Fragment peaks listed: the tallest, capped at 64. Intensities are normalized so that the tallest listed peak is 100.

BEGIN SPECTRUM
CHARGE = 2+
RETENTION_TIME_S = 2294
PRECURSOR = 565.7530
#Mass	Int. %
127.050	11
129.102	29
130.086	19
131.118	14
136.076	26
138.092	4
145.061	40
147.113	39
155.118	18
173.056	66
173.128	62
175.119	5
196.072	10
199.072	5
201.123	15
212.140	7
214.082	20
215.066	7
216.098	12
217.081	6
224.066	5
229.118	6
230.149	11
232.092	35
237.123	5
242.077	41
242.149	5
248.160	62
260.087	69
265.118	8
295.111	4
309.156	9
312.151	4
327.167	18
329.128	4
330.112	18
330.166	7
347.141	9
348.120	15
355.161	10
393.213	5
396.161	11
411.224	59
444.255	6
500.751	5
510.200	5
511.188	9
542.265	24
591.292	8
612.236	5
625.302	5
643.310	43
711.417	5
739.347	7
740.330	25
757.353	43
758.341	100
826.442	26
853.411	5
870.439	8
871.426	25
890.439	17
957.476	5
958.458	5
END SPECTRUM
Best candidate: DGSIN(deam)TMYTK
Confidence in the match: 0.95
Molecular formula: C47H75N11O19S; Theoretical neutral mass: 1129.4961 Da; Error: -4.1 ppm; Intensity explained: 75%; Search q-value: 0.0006; Source protein: Glutamate and aspartate transporter subunit periplasmic-binding component of ABC superfamily (gltI, Q1LRE1); Location: 256-265
Labelled peaks:
147.113 → y1
248.160 → y2
411.224 → y3
542.265 → y4
643.310 → y5
758.341 → y6
871.426 → y7
958.458 → y8
173.056 → b2
260.087 → b3
129.102 → y1-H2O
130.086 → y1-NH3
230.149 → y2-H2O
393.213 → y3-H2O
625.302 → y5-H2O
740.330 → y6-H2O
853.411 → y7-H2O
242.077 → b3-H2O
355.161 → b4-H2O
145.061 → a2
232.092 → a3
173.128 → int SI-CO
199.072 → int N(deam)T-H2O
201.123 → int SI
217.081 → int N(deam)T
229.118 → int IN(deam)
237.123 → int YT-CO
265.118 → int YT
295.111 → int MY
330.112 → int N(deam)TM-H2O
330.166 → int IN(deam)T
348.120 → int N(deam)TM
396.161 → int TMY
511.188 → int N(deam)TMY
136.076 → imm. Y

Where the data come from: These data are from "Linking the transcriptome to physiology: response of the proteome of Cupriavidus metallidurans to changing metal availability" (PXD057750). Sample source (organism): Cupriavidus metallidurans CH34. Sample conditions: medium: Tris-buffered mineral salt medium with sodium gluconate. Cleavage enzyme: trypsin. These are HCD spectra acquired on Orbitrap Exploris 480.